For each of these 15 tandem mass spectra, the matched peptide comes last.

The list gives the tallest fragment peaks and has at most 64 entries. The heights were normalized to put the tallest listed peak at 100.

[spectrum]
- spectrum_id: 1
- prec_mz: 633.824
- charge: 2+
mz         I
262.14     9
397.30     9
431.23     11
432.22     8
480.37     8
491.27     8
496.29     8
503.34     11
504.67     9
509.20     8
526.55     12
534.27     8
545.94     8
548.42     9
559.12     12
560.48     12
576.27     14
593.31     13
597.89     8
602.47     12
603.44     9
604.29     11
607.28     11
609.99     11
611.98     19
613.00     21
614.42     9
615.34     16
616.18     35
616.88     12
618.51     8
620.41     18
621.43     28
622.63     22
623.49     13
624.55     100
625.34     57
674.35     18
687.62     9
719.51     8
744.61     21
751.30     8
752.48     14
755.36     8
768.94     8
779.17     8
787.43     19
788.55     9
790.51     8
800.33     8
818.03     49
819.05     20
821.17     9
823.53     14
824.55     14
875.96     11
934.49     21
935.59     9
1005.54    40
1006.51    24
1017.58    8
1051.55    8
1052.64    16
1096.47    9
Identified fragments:
| m/z | ion |
|---|---|
| 674.35 | y6 |
| 787.43 | y7 |
| 934.49 | y8 |
| 1005.54 | y9 |
| 503.34 | y9^2 |
| 560.48 | y10^2 |
| 262.14 | b2 |
| 480.37 | b4 |
| 593.31 | b5 |
| 576.27 | b5-NH3 |
| 624.55 | precursor-H2O^2 |
| 788.55 | y7+i |
| 935.59 | y8+i |
| 1006.51 | y9+i |
Peptide candidates:
1. FNAM[+15.9949]LDELGIK | 99%
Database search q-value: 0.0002; Neutral mass: 1265.633 Da; Order not fixed by the main ion series: D6-K11

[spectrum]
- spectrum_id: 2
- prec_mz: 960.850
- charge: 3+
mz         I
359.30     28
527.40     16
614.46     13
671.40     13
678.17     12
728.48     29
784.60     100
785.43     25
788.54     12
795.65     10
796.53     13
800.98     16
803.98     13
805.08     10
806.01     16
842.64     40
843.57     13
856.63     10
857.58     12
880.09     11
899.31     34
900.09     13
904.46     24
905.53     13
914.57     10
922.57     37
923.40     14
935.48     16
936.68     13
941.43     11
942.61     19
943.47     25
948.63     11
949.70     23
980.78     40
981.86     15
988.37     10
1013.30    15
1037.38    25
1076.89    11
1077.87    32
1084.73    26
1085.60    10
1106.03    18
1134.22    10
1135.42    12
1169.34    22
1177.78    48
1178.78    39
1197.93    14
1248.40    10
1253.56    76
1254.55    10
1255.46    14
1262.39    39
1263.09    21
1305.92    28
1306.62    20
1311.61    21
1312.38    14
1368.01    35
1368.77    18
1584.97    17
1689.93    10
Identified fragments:
| m/z | ion |
|---|---|
| 527.40 | y5 |
| 614.46 | y6 |
| 728.48 | y7 |
| 856.63 | y8 |
| 1084.73 | y10 |
| 1197.93 | y11 |
| 1106.03 | y21^2 |
| 671.40 | b6 |
| 1584.97 | b15 |
| 842.64 | b16^2 |
| 899.31 | b17^2 |
| 1013.30 | b19^2 |
| 1134.22 | b21^2 |
| 1177.78 | b22^2 |
| 1311.61 | b25^2 |
| 1368.01 | b26^2 |
| 1085.60 | y10+i |
Peptide candidates:
1. SHLDFAPGGVQSFIQVIDLQNSPGLLK | 90%
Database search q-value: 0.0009; Neutral mass: 2879.528 Da; Order not fixed by the main ion series: S1-A6, P7-Q15, D18-L19, P23-L25

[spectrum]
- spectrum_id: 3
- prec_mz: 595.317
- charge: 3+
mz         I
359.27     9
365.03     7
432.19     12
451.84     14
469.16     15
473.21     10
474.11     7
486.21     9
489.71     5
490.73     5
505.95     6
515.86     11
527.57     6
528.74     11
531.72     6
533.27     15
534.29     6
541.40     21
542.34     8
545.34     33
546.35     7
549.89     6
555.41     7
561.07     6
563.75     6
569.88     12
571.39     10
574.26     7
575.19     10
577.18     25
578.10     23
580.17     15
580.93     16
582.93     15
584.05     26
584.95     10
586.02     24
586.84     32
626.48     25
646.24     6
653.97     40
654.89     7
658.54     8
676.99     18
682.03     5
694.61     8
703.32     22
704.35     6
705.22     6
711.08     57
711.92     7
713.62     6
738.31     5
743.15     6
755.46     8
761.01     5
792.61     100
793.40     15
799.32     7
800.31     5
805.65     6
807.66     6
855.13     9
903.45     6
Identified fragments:
| m/z | ion |
|---|---|
| 432.19 | y4 |
| 533.27 | y5 |
| 646.24 | y6 |
| 703.32 | y7 |
| 792.61 | b7 |
| 505.95 | b9^2 |
| 541.40 | b10^2 |
| 569.88 | b11^2 |
| 626.48 | b12^2 |
| 676.99 | b13^2 |
| 805.65 | b16^2 |
| 534.29 | y5+i |
| 704.35 | y7+i |
Peptide candidates:
1. LDEHIALAFAGLTADAR | 98%
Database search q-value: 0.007; Neutral mass: 1782.929 Da; Order not fixed by the main ion series: L1-L7, A8-F9, A14-A16

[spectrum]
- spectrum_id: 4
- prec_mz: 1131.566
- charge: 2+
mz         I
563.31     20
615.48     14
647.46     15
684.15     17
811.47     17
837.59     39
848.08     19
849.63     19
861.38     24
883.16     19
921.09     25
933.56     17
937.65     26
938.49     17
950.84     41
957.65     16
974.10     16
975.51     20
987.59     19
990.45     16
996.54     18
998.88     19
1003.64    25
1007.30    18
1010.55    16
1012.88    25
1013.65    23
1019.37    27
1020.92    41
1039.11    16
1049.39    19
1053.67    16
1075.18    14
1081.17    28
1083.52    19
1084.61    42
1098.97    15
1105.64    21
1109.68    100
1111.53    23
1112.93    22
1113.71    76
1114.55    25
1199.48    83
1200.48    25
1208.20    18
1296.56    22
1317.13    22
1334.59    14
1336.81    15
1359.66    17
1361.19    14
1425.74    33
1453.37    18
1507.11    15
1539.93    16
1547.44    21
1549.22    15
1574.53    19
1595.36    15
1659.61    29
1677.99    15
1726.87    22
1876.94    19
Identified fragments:
| m/z | ion |
|---|---|
| 811.47 | y8 |
| 1084.61 | y11 |
| 1199.48 | y12 |
| 1425.74 | y14 |
| 1876.94 | y18 |
| 837.59 | b8 |
| 950.84 | b9 |
| 1336.81 | b13 |
| 996.54 | y10-NH3 |
| 933.56 | b9-NH3 |
| 1200.48 | y12+i |
Peptide candidates:
1. NLASPLQILIDASDGASDYGNK | 90%
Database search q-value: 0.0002; Neutral mass: 2261.117 Da; Order not fixed by the main ion series: N1-S4, P5-I8, A12-S13, G15-K22

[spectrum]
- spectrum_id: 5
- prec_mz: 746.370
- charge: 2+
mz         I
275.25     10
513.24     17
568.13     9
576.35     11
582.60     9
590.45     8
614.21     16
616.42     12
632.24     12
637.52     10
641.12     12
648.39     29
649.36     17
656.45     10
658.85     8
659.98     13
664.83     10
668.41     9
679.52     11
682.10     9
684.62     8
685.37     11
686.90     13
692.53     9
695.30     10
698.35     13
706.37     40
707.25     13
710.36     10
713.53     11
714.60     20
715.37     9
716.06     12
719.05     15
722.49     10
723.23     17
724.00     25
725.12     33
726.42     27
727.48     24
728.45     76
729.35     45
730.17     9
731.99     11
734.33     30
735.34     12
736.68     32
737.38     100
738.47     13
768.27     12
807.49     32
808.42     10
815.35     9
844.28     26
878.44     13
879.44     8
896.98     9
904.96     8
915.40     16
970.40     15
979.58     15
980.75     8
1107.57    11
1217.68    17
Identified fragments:
| m/z | ion |
|---|---|
| 275.25 | y2 |
| 648.39 | y5 |
| 878.44 | y7 |
| 979.58 | y8 |
| 1107.57 | y10 |
| 513.24 | b6 |
| 614.21 | b7 |
| 844.28 | b9 |
| 1217.68 | b12 |
| 737.38 | precursor-H2O^2 |
| 879.44 | y7+i |
| 980.75 | y8+i |
Peptide candidates:
1. [+42.0106]-AEAAGATETPYIQK | 90%
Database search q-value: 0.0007; Neutral mass: 1490.725 Da; Order not fixed by the main ion series: A1-A4, G5-A6, E8-T9, P10-I12, Q13-K14

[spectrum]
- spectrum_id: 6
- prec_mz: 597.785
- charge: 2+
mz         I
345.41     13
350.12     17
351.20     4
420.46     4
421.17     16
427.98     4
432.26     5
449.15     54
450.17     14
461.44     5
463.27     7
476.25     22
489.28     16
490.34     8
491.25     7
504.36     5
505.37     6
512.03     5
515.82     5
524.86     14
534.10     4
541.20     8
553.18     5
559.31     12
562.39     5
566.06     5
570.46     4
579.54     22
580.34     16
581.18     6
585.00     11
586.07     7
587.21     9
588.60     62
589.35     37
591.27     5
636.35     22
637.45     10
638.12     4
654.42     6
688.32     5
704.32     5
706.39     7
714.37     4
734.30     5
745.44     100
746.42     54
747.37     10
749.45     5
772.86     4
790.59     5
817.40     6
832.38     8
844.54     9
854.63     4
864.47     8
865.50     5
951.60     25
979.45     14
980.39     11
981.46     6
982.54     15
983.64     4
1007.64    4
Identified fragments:
| m/z | ion |
|---|---|
| 345.41 | y3 |
| 432.26 | y4 |
| 489.28 | y5 |
| 636.35 | y6 |
| 749.45 | y7 |
| 864.47 | y8 |
| 559.31 | b6 |
| 706.39 | b7 |
| 541.20 | b6-H2O |
| 688.32 | b7-H2O |
| 745.44 | b8-H2O |
| 832.38 | b9-H2O |
| 588.60 | precursor-H2O^2 |
| 637.45 | y6+i |
| 746.42 | b8-H2O+i |
| 865.50 | y8+i |
Peptide candidates:
1. GDGTDIFGSPTK | 99%
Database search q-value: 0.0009; Neutral mass: 1193.555 Da; Order not fixed by the main ion series: G1-T4, P10-K12

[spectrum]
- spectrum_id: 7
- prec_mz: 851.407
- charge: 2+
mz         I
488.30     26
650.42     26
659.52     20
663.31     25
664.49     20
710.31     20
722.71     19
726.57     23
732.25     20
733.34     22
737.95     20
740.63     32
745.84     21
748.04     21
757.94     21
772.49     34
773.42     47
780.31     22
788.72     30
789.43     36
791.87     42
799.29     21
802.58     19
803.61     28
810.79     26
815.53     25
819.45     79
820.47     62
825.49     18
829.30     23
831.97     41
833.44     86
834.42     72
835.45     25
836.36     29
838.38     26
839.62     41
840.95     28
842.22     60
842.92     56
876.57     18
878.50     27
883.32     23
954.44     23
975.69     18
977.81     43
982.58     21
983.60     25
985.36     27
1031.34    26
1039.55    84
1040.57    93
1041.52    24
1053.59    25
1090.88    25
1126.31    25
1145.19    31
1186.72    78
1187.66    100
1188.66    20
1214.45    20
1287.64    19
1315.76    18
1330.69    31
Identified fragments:
| m/z | ion |
|---|---|
| 488.30 | y4 |
| 819.45 | y7 |
| 982.58 | y8 |
| 1039.55 | y9 |
| 1186.72 | y10 |
| 1315.76 | y11 |
| 773.42 | y13^2 |
| 663.31 | b6 |
| 883.32 | b8 |
| 1214.45 | b11 |
| 842.22 | precursor-H2O^2 |
Peptide candidates:
1. VGDDEFGYM[+15.9949]LADILK | 99%
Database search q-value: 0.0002; Neutral mass: 1700.799 Da; Order not fixed by the main ion series: V1-G2, M9-A11, D12-K15

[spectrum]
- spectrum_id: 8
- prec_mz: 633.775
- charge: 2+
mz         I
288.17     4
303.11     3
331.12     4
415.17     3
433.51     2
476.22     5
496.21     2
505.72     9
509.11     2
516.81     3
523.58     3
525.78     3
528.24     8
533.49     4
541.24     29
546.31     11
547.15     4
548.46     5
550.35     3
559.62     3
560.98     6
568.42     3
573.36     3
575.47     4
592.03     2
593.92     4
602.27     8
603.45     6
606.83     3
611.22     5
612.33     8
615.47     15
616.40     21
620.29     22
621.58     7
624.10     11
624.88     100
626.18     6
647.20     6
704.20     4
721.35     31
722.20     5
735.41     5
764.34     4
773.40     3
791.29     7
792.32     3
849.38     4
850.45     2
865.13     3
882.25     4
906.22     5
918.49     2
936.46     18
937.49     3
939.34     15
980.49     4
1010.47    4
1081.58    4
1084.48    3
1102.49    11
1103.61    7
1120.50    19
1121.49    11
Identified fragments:
| m/z | ion |
|---|---|
| 476.22 | y4 |
| 620.29 | y6 |
| 721.35 | y7 |
| 849.38 | y8 |
| 936.46 | y9 |
| 331.12 | b4 |
| 546.31 | b6 |
| 647.20 | b7 |
| 791.29 | b9 |
| 1120.50 | b12 |
| 602.27 | y6-H2O |
| 918.49 | y9-H2O |
| 528.24 | b6-H2O |
| 773.40 | b9-H2O |
| 1102.49 | b12-H2O |
| 303.11 | a4 |
| 624.88 | precursor-H2O^2 |
| 547.15 | b6+i |
| 722.20 | y7+i |
| 792.32 | b9+i |
| 850.45 | y8+i |
| 937.49 | y9+i |
| 1121.49 | b12+i |
Peptide candidates:
1. GSDASQTGSDTLQ | 99%
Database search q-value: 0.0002; Neutral mass: 1265.535 Da; Order not fixed by the main ion series: G1-A4, G8-S9, D10-L12

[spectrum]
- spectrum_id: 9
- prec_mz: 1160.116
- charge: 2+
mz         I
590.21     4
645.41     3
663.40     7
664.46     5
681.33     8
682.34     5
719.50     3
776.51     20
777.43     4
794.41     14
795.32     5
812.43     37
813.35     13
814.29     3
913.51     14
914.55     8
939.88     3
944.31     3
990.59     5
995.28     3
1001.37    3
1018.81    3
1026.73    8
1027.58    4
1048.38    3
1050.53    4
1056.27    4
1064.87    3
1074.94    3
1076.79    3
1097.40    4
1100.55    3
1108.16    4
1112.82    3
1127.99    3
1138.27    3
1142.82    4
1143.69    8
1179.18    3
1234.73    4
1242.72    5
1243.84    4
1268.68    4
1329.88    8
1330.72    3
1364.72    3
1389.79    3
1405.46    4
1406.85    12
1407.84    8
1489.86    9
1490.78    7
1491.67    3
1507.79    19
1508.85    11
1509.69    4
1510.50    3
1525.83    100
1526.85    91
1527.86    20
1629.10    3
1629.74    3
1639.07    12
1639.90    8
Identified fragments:
| m/z | ion |
|---|---|
| 812.43 | y7 |
| 913.51 | y8 |
| 1026.73 | y9 |
| 1242.72 | y11 |
| 1525.83 | y14 |
| 1639.07 | y15 |
| 681.33 | b6 |
| 794.41 | b7 |
| 990.59 | b9 |
| 1406.85 | b13 |
| 1507.79 | b14 |
| 663.40 | b6-H2O |
| 776.51 | b7-H2O |
| 1489.86 | b14-H2O |
| 795.32 | b7+i |
| 813.35 | y7+i |
| 914.55 | y8+i |
| 1027.58 | y9+i |
| 1243.84 | y11+i |
| 1407.84 | b13+i |
| 1490.78 | b14-H2O+i |
| 1526.85 | y14+i |
| 1639.90 | y15+i |
Peptide candidates:
1. DGFLTFIPVSSELTPQDAIIR | 90%
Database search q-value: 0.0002; Neutral mass: 2318.217 Da; Order not fixed by the main ion series: D1-F6, P8-V9, S11-E12, P15-R21

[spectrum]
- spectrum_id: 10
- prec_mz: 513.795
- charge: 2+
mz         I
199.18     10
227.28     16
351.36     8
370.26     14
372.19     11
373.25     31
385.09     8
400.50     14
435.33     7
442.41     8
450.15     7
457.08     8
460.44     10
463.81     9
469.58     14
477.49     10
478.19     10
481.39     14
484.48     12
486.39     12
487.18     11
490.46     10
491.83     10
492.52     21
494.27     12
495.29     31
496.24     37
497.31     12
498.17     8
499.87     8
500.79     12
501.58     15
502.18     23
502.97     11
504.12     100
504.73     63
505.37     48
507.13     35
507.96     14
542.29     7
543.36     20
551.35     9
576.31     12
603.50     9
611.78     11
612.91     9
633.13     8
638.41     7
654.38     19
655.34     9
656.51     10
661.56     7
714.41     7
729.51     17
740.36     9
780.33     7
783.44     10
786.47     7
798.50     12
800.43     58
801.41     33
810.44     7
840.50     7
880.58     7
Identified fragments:
| m/z | ion |
|---|---|
| 373.25 | y3 |
| 486.39 | y4 |
| 543.36 | y5 |
| 729.51 | y7 |
| 800.43 | y8 |
| 227.28 | b2 |
| 484.48 | b5 |
| 654.38 | b7 |
| 880.58 | b9 |
| 783.44 | y8-NH3 |
| 199.18 | a2 |
| 504.73 | precursor-H2O^2 |
| 655.34 | b7+i |
| 801.41 | y8+i |
Peptide candidates:
1. LIADAGIPEK | 99%
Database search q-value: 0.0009; Neutral mass: 1025.575 Da; Order not fixed by the main ion series: D4-A5, P8-E9

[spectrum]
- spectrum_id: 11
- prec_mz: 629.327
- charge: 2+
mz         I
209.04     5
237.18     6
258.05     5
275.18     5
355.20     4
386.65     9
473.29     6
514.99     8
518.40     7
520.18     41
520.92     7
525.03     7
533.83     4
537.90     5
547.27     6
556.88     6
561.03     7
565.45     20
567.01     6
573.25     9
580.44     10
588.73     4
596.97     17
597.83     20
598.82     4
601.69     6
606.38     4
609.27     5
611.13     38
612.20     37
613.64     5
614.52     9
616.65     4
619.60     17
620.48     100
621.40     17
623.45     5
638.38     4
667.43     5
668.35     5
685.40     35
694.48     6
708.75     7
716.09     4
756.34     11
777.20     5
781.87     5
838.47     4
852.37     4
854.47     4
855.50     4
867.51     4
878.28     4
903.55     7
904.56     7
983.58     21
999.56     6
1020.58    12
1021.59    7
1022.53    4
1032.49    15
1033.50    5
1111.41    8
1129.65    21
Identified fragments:
| m/z | ion |
|---|---|
| 275.18 | y2 |
| 685.40 | y6 |
| 756.34 | y7 |
| 903.55 | y8 |
| 1032.49 | y9 |
| 1129.65 | y10 |
| 565.45 | y10^2 |
| 355.20 | b3 |
| 573.25 | b5 |
| 854.47 | b8 |
| 983.58 | b9 |
| 473.29 | y4-H2O |
| 667.43 | y6-H2O |
| 209.04 | b2-NH3 |
| 620.48 | precursor-H2O^2 |
| 1033.50 | y9+i |
Peptide candidates:
1. KPEFAPPSEQK | 99%
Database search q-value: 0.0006; Neutral mass: 1256.639 Da; Order not fixed by the main ion series: P6-S8, Q10-K11

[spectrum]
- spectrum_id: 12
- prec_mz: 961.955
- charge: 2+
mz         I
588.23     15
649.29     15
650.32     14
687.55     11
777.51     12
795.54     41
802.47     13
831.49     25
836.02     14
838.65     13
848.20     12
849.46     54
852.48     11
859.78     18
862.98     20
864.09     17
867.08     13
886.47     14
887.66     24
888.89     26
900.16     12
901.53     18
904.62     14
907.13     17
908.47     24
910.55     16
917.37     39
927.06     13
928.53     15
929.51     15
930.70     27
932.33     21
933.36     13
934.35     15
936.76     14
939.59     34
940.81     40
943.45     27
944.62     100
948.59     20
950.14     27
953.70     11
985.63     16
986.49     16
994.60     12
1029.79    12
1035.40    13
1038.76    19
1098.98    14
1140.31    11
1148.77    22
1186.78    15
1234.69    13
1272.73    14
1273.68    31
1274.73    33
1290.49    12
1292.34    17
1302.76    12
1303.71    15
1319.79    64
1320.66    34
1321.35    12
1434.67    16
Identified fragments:
| m/z | ion |
|---|---|
| 908.47 | y7 |
| 1319.79 | y10 |
| 887.66 | b7 |
| 1302.76 | y10-NH3 |
| 1273.68 | b10-H2O |
| 1320.66 | y10+i |
Peptide candidates:
1. NLDFNPWQFEESQIR | 90%
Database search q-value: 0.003; Neutral mass: 1921.895 Da; Order not fixed by the main ion series: N1-N5, P6-W7, F9-R15

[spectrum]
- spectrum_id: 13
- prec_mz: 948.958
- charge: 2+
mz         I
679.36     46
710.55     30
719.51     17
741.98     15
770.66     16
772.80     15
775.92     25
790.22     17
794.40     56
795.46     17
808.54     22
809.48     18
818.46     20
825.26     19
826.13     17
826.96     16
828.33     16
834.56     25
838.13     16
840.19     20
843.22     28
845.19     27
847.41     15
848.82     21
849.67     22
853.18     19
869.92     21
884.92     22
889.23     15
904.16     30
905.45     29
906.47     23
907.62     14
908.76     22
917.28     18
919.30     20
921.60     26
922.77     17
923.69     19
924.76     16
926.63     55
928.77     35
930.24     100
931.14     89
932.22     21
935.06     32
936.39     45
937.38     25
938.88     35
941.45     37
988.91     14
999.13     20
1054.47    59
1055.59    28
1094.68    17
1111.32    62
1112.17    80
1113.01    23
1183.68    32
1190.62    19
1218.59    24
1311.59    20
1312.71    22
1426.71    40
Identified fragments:
| m/z | ion |
|---|---|
| 679.36 | y7 |
| 794.40 | y8 |
| 941.45 | y9 |
| 1054.47 | y10 |
| 1183.68 | y11 |
| 1311.59 | y12 |
| 1426.71 | y13 |
| 1218.59 | b11 |
| 1190.62 | a11 |
| 795.46 | y8+i |
| 1055.59 | y10+i |
Peptide candidates:
1. LSNGVDQELFDSFGGGVR | 90%
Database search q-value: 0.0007; Neutral mass: 1895.901 Da; Order not fixed by the main ion series: L1-V5, S12-R18

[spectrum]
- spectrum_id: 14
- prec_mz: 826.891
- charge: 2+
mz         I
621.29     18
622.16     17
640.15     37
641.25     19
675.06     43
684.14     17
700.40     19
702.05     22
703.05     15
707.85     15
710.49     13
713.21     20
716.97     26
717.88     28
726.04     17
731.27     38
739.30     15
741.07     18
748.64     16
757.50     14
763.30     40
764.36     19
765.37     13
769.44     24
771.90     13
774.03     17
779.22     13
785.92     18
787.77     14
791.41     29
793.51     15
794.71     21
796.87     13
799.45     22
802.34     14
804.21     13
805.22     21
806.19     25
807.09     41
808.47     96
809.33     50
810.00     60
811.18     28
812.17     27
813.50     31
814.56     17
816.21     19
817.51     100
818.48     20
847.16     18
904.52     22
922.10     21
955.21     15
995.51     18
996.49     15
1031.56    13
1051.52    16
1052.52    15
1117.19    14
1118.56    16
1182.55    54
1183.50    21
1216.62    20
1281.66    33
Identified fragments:
| m/z | ion |
|---|---|
| 640.15 | y6 |
| 739.30 | y7 |
| 1182.55 | y11 |
| 1281.66 | y12 |
| 741.07 | y14^2 |
| 995.51 | b10-H2O |
| 817.51 | precursor-H2O^2 |
| 641.25 | y6+i |
| 1183.50 | y11+i |
Peptide candidates:
1. DGQAVDQISVSGSFDK | 90%
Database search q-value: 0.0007; Neutral mass: 1651.767 Da; Order not fixed by the main ion series: D1-G2, Q3-A4, D6-S9, S11-K16

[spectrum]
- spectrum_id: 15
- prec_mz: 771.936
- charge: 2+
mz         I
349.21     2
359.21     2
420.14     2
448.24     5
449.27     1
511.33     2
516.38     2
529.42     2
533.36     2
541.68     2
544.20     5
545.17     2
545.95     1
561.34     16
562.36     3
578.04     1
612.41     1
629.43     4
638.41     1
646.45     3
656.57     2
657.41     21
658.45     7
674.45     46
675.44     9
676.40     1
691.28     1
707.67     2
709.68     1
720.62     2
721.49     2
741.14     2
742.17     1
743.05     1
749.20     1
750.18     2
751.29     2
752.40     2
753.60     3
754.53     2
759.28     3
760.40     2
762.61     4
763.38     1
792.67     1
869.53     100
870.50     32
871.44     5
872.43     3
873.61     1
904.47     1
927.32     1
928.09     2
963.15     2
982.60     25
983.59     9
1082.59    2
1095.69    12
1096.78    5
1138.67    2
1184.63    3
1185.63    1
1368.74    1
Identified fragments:
| m/z | ion |
|---|---|
| 359.21 | y3 |
| 529.42 | y5 |
| 869.53 | y8 |
| 982.60 | y9 |
| 1095.69 | y10 |
| 448.24 | b4 |
| 561.34 | b5 |
| 674.45 | b6 |
| 1184.63 | b11 |
| 511.33 | y5-H2O |
| 544.20 | b5-NH3 |
| 753.60 | b7-H2O |
| 646.45 | a6 |
| 657.41 | y6 or b6-NH3 |
| 449.27 | b4+i |
| 545.17 | b5-NH3+i |
| 562.36 | b5+i |
| 675.44 | b6+i |
| 870.50 | y8+i |
| 983.59 | y9+i |
| 1096.78 | y10+i |
| 1185.63 | b11+i |
Peptide candidates:
1. AYNVLIPDQGIALR | 99%
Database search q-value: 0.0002; Neutral mass: 1541.857 Da; Order not fixed by the main ion series: A1-V4, P7-Q9, G10-I11, A12-R14

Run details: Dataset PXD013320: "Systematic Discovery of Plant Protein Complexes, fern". The sample originates from Ceratopteris richardii. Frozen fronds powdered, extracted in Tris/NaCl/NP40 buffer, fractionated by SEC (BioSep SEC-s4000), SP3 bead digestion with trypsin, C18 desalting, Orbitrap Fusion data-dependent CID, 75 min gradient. Protease for the digest: trypsin. Acquisition instrument: Orbitrap Fusion. Fragments were measured at unit resolution, so match them within 0.5 m/z.